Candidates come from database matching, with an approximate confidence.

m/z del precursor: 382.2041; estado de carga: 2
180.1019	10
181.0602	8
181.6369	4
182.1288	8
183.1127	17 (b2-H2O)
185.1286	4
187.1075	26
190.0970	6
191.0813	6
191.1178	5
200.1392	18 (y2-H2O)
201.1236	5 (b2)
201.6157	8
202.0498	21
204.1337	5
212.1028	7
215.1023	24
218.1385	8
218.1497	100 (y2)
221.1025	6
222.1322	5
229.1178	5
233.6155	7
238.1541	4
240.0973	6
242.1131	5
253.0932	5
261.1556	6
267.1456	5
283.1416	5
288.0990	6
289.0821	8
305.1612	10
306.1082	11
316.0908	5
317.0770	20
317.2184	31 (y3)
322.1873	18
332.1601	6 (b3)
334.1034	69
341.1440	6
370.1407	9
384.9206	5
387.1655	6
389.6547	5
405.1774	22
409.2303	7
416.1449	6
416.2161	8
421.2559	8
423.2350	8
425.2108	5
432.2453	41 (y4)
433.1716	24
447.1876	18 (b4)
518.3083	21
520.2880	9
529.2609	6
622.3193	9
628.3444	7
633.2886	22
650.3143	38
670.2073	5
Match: VTMDVAK
Reliability: 0.85
Alternatives: n/a
Elemental formula: C32H58N8O11S; Calculated mass: 762.3946 Da; Error: -1.2 ppm; Share of listed intensity explained: 29%; Bonds covered: 4 of 6; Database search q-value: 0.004; From protein: Large ribosomal subunit protein uL1 (rplA, Q8KG18); Neutral mass: 762.394 Da; Cleavage: one end was not made by the enzyme; Residues whose order the peaks leave open: V1-T2, A6-K7

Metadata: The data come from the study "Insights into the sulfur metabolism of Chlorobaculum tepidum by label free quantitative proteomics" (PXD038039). Species: Chlorobaculum tepidum TLS. The sample: material: whole cell lysate; time: 20 hours post incubation. The digesting enzyme was trypsin. Fragmentation by HCD.